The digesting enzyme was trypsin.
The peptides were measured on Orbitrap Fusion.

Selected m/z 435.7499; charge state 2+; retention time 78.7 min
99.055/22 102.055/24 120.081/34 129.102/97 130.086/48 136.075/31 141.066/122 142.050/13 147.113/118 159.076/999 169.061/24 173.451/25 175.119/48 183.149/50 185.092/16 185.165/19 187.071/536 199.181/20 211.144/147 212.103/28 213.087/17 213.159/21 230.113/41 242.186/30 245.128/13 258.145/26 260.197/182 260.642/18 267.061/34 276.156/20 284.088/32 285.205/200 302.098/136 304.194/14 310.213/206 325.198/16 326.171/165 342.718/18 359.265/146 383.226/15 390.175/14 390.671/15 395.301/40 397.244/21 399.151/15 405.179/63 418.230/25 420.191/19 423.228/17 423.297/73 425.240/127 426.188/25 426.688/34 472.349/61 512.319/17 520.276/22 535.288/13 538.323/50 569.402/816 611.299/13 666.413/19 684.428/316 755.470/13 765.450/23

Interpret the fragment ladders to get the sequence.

Precursor m/z = 435.7499, charge = 2+, neutral mass = 869.485 Da.

y ladder, starting at 19.018 for water plus a proton, read from the C-terminus:
y1 147.113: +128.095 = K
y2 260.197: +113.084 = L/I
y3 359.265: +99.068 = V
y4 472.349: +113.084 = L/I
y5 569.402: +97.053 = P
y6 684.428: +115.026 = D
y7 755.470: +71.042 = A
What remains between the final y ion and the whole peptide (MH+)? 115.02 = D

b ladder, starting at 1.007 for a proton, read from the N-terminus:
b ion 187.071: +186.064 = a gap that fits W, or A + D, or E + G (order open)
b ion 302.098: +115.027 = D
b ion 399.151: +97.053 = P
b ion 611.299: +212.148 = a gap that fits L/I + V (order open)
From: last b ion; to: whole peptide (MH+ - H2O); difference: 241.18 = a gap that fits K + L/I (order open)

The matching sequence is DADPLVLK, which has a calculated mass of 869.486 Da. The mass differences alone cannot distinguish L from I.

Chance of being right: 99%
Annotated peaks:
y1-H2O	129.102
y1-NH3	130.086
y1	147.113
a2	159.076
b2-H2O	169.061
internal PL-CO	183.149
internal DP-CO	185.092
internal LV-CO	185.165
b2	187.071
internal PL	211.144
internal DP	213.087
internal LV	213.159
y2-H2O	242.186
y2	260.197
b3-H2O	284.088
y5²⁺	285.205
b3	302.098
internal PLV	310.213
internal DPL	326.171
y6²⁺	342.718
y3	359.265
b4	399.151
internal PLVL	423.297
internal DPLV	425.240
y4	472.349
y5	569.402
b6	611.299
y6-H2O	666.413
y6	684.428
y7	755.470